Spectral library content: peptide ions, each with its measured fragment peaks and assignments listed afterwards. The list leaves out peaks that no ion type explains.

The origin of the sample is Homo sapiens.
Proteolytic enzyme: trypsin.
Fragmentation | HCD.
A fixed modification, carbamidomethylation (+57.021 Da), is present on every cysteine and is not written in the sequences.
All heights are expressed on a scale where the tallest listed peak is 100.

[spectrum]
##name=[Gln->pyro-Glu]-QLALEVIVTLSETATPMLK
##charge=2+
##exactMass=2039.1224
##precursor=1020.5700
m/z;I;Annotation
129.103;2;y1-H2O
130.087;2;y1-NH3
147.113;9;y1
201.107;2;PM-CO internal
229.101;11;PM internal
242.187;2;y2-H2O
243.135;11;LE internal
260.197;11;y2
296.163;2;b3
314.172;3;ALE internal
381.250;9;a4
391.236;3;y3
409.242;15;b4
488.292;100;y4
538.288;39;b5
589.339;42;y5
637.358;51;b6
660.378;5;y6
750.441;22;b7
761.430;12;y7
849.513;8;b8
890.473;9;y8
932.550;9;b9-H2O
977.501;24;y9
1045.638;13;b10-H2O
1046.626;3;b10-NH3
1090.582;4;y10
1191.631;10;y11
1290.699;4;y12
Reliability: 99%

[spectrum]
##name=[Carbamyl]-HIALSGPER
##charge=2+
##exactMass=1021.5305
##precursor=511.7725
m/z;I;Annotation
153.077;29;a1
158.093;3;y1-NH3
175.119;23;y1
181.072;42;b1
227.103;4;PE internal
266.162;3;a2
294.156;18;b2
365.193;8;b3
384.188;10;y3-NH3
401.215;3;y3
441.208;6;y4-NH3
458.236;15;y4
528.241;5;y5-NH3
545.268;33;y5
658.352;42;y6
711.379;3;y7-H2O
729.390;100;y7
842.473;39;y8
Reliability: 99%

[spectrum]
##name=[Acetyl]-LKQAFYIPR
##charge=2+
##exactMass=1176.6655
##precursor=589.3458
m/z;I;Annotation
120.082;16;imm F
136.077;11;imm Y
175.120;7;y1
255.147;7;y2-NH3
267.172;7;b2-NH3
272.174;38;y2
284.199;43;b2
382.177;3;AFY internal
385.258;11;y3
412.259;11;b3
548.323;13;y4
695.395;24;y5
766.430;53;y6
877.466;15;y7-NH3
894.490;100;y7
Reliability: 95%
Also possible: LK[Acetyl]QAFYIPR (5%)